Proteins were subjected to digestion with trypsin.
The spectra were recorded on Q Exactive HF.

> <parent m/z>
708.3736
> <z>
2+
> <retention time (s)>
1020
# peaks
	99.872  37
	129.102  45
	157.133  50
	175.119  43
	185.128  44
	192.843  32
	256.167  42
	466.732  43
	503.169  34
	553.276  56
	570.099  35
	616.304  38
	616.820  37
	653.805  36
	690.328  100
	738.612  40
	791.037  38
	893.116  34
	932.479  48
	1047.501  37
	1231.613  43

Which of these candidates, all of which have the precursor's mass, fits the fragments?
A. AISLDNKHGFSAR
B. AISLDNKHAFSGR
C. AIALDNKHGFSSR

AIALDNKHGFSSR, choice C.

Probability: 99%
Annotation:
y(1) +R 175.119
y(5) 553.276
y(6) +H 690.328
y(8) +NK 932.479
y(8)++ 466.732
y(9) +D 1047.501
y(11) +AL 1231.613
y(11)++ 616.304
b(2) +AI 185.128
b(3) +A 256.167
a(2) 157.133